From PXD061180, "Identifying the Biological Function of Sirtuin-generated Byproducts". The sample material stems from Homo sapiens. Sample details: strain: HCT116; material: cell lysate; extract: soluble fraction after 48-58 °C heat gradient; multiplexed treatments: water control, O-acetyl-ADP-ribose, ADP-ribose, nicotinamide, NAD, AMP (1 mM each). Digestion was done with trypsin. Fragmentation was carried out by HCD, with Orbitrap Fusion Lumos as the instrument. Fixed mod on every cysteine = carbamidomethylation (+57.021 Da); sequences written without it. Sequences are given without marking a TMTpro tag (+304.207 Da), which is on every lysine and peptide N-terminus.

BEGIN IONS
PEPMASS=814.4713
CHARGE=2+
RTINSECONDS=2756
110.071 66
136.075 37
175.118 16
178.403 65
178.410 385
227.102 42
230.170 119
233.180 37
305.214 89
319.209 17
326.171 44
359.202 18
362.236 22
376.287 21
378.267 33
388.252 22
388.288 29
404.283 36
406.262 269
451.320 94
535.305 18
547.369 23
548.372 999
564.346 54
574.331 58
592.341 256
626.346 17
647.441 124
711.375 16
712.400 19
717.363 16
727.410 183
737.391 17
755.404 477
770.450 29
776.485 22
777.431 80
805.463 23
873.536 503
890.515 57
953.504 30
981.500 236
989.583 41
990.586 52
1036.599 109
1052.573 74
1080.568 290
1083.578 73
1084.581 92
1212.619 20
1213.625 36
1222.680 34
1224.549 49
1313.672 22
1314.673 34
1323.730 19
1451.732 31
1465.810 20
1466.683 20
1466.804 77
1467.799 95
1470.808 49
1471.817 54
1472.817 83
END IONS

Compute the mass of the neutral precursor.
1626.928 Da; that is (m/z − 1.00728) times 2.

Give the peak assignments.
451.320 -> y1 +K; 548.372 -> y2 +P; 647.441 -> y3 +V; 776.485 -> y4 +E; 873.536 -> y5 +P; 1036.599 -> y6 +Y; 1222.680 -> y7 +W; 406.262 -> b1 +T; 592.341 -> b2 +W; 755.404 -> b3 +Y; 981.500 -> b5 +PE; 1080.568 -> b6 +V; 574.331 -> b2-H2O; 737.391 -> b3-H2O; 378.267 -> a1; 564.346 -> a2; 727.410 -> a3; 953.504 -> a5; 1052.573 -> a6; 805.463 -> prec-H2O++; 227.102 -> internal PE; 326.171 -> internal PEV; 136.075 -> imm Y; 305.214 -> whole tag

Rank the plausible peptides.
1. TWYPEVPK [99%]

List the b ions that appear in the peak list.
b1, b2, b3, b5 and b6.

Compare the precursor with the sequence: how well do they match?
Theoretical m/z = 814.4706, thus error = +0.8 ppm.

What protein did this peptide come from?
C4b-binding protein alpha chain (C4BPA, P04003), residues 530 to 537.